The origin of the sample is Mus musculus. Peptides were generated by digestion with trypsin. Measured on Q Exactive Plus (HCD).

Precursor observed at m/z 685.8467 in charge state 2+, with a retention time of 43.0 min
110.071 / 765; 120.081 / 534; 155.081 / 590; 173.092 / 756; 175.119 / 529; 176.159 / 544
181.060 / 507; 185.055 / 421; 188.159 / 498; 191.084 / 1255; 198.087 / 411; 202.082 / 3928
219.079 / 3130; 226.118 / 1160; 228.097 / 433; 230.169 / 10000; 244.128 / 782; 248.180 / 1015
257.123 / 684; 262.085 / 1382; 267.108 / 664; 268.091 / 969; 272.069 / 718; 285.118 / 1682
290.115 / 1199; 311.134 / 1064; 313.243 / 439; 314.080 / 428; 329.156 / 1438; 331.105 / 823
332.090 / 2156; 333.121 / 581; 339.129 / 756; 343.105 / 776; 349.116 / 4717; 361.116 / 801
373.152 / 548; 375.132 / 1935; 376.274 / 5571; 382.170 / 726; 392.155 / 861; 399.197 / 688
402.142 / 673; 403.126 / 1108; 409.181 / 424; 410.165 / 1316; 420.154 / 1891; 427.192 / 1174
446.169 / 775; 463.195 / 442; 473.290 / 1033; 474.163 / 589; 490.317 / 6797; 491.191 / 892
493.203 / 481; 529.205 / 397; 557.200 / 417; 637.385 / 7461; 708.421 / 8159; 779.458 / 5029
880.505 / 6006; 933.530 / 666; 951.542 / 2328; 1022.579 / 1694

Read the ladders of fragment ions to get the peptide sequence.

The precursor at m/z 685.8467 with charge 2+ has a neutral mass of 1369.679 Da.

y ions in order from the C-terminus, measured from water plus a proton (19.018):
y1 376.274: +357.256 = K(+229.16)
y2 490.317: +114.043 = N
y3 637.385: +147.068 = F
y4 708.421: +71.036 = A
y5 779.458: +71.037 = A
y6 880.505: +101.047 = T
y7 951.542: +71.037 = A
y8 1022.579: +71.037 = A
From the last y ion up to MH+: 348.11 = an unresolved gap

b fragments, read from the N-terminus, starting with one proton (1.007):
b2 202.082: +201.075 = a gap that may be N + S (this step gives no order)
b3 349.116: +147.034 = M(+15.99)
b4 420.154: +71.038 = A
b5 491.191: +71.037 = A

Sequence with mass gaps: [gap 201.075]M(+15.99)AATAAFNK(+229.16).

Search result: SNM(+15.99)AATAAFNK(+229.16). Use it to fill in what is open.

SN accounts for the 201.075 gap (calc. 201.075).
Total: 1369.686 Da calculated, 1369.679 Da from the precursor.

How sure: very strong
Matched peaks: 120.08 -> imm F, 155.08 -> int. AT-H2O, 173.09 -> int. AT, 185.06 -> b2-NH3, 191.08 -> int. M(+15.99)A-CO, 202.08 -> b2, 219.08 -> int. M(+15.99)A, 226.12 -> int. AAT-H2O, 230.17 -> whole tag, 244.13 -> int. AAT, 262.09 -> int. NM(+15.99), 285.12 -> b3-CH4SO, 290.12 -> int. M(+15.99)AA, 331.11 -> b3-H2O, 332.09 -> b3-NH3, 333.12 -> int. NM(+15.99)A, 349.12 -> b3, 376.27 -> y1, 392.16 -> a4, 402.14 -> b4-H2O, 403.13 -> b4-NH3, 420.15 -> b4, 427.19 -> b5-CH4SO, 463.20 -> a5, 473.29 -> y2-NH3, 474.16 -> b5-NH3, 490.32 -> y2, 491.19 -> b5, 637.39 -> y3, 708.42 -> y4, 779.46 -> y5, 880.51 -> y6, 933.53 -> y7-H2O, 951.54 -> y7, 1022.58 -> y8